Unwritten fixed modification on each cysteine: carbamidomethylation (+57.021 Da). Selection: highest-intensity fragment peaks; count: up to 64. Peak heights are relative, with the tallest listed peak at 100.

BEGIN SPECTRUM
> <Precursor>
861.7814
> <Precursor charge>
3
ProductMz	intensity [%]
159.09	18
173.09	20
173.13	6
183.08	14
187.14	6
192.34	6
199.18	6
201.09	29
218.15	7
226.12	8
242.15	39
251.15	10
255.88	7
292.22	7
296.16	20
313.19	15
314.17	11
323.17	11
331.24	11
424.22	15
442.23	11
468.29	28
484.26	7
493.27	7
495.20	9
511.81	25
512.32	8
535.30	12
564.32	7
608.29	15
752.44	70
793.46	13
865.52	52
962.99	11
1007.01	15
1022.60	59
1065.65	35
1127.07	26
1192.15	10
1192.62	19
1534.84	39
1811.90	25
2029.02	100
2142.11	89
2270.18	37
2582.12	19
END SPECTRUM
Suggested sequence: EALQINQDHPDAWSLIGNLHLAK
Probability: 0.99
Alternatives: none
Molecular formula: C115H179N33O35
Calculated monoisotopic mass: 2582.3241 Da
Precursor mass error: -0.7 ppm
Matched intensity: 71%
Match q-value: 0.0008
From protein: RNA polymerase-associated protein CTR9 homolog (Ctr9, Q62018)
Position in protein: 556-578
Protein's organism: Mus musculus
Precursor neutral mass: 2582.322 Da
Fragment matches: 218.15: y2, 331.24: y3, 468.29: y4, 752.44: y7, 865.52: y8, 1065.65: y10, 1534.84: y14, 2029.02: y18, 2142.11: y19, 2270.18: y20, 1192.15: y21++, 201.09: b2, 314.17: b3, 442.23: b4, 1127.07: b20++, 183.08: b2-H2O, 296.16: b3-H2O, 424.22: b4-H2O, 173.09: a2, 242.15: LQ internal, 251.15: LH internal, 313.19: ALQ internal, 484.26: QINQ internal, 495.20: NQDH internal, 159.09: Imm-W

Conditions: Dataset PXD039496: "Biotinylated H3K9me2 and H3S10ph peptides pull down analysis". Species of origin: Mus musculus. Sample conditions: strain: EGFP-SSC cell line; material: spermatogonial stem cell lysate; time: 48 h differentiation co-culture; extract: biotin-streptavidin peptide pull-down, on-bead digest. Digested with trypsin. What were the spectra measured on? Orbitrap Fusion Lumos. Fragment peaks have been charge-reduced to 1+ wherever their charge could be determined.